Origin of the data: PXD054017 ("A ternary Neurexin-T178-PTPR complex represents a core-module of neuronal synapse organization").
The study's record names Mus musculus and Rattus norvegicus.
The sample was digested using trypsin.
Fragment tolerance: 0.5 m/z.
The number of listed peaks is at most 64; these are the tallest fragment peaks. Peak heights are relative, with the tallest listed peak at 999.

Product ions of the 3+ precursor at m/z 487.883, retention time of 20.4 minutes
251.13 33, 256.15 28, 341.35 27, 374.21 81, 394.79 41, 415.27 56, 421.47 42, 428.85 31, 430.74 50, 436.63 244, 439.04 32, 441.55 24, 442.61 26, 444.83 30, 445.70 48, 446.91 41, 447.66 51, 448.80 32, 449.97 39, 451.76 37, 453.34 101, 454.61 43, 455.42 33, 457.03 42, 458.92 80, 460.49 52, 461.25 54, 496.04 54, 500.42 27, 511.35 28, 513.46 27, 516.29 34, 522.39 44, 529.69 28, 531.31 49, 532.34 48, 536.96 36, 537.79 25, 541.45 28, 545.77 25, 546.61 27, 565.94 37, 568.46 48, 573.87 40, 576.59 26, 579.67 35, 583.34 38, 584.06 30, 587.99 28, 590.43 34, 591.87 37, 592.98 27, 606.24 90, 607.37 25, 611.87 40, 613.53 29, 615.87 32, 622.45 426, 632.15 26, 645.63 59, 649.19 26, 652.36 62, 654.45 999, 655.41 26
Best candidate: GPPM(ox)M(ox)GAGYGHGAAR - confident, 99%
Modifications: oxidation on M4 and oxidation on M5
Elemental formula: C60H92N20O19S2
Monoisotopic mass: 1460.6289 Da
Explained intensity: 37%
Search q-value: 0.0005
Observed mass: 1460.627 Da
Explained peaks: 374.21 (y4) | 436.63 (y13+++) | 458.92 (y10++) | 511.35 (y5) | 606.24 (y12++) | 654.45 (y13++)